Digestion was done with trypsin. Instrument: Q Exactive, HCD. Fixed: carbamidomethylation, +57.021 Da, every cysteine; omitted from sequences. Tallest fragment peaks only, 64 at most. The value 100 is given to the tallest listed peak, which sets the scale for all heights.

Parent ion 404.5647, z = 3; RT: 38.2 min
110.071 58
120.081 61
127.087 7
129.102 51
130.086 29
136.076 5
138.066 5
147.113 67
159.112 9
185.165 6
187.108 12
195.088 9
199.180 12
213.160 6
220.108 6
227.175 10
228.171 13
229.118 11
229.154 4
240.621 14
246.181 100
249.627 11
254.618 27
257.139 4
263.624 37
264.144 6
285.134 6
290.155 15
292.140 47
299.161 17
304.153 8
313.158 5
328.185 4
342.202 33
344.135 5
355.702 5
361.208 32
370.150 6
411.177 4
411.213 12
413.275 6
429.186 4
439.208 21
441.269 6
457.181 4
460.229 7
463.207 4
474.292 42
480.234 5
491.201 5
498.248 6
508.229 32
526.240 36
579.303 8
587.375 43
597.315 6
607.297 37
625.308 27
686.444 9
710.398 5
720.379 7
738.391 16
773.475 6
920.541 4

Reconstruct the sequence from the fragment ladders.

The precursor appears at m/z 404.5647 with charge 3+; its neutral mass is 1210.672 Da.

y series, read from the C-terminus, starting from water plus a proton (19.018):
y1 147.113: +128.095 = K
y2 246.181: +99.068 = V
y3 361.208: +115.027 = D
y4 474.292: +113.084 = L/I
y5 587.375: +113.083 = L/I
y6 686.444: +99.069 = V
y7 773.475: +87.031 = S
y8 920.541: +147.066 = F
Difference between MH+ and the last y ion: 291.14 = a gap that fits K + Y, or Q + Y (order open)

Take a proton (1.007) as the start and read the b series from the N-terminus:
b? 292.140: +291.133 = a gap that fits Q + Y (order open)
b? 439.208: +147.068 = F
b? 526.240: +87.032 = S
b? 625.308: +99.068 = V
b? 738.391: +113.083 = L/I

So far the sequence reads [gap 291.133]FSVLLDVK, with masses in place of the unread parts. Each L may be isoleucine.

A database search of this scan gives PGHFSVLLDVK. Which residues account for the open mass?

- PGH: calculated 291.133, observed 291.133
The peptide's calculated mass is 1210.671 Da.

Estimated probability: 99%
Assigned peaks: y1+ 147.113, y2+ 246.181, y3+ 361.208, y4+ 474.292, y5+ 587.375, y6+ 686.444, y7+ 773.475, y8+ 920.541, b3+ 292.140, b4+ 439.208, b4++ 220.108, b5+ 526.240, b5++ 263.624, b6+ 625.308, b6++ 313.158, b7+ 738.391, y1-H2O+ 129.102, y1-NH3+ 130.086, y2-H2O+ 228.171, y2-NH3+ 229.154, b5-H2O+ 508.229, b5-H2O++ 254.618, b6-H2O+ 607.297, b6-H2O++ 304.153, b7-H2O+ 720.379, a2+ 127.087, a3+ 264.144, a4+ 411.213, a5+ 498.248, a6+ 597.315, a7+ 710.398, int SV-CO 159.112, int VL-CO 185.165, int SV 187.108, int GH 195.088, int LL-CO 199.180, int VL 213.160, int LL 227.175, int LD 229.118, int HF-CO 257.139, int HF 285.134, int LDV 328.185, int LLD 342.202, int SVLL 413.275, int GHFS 429.186, int VLLD 441.269, imm(H) 110.071, imm(F) 120.081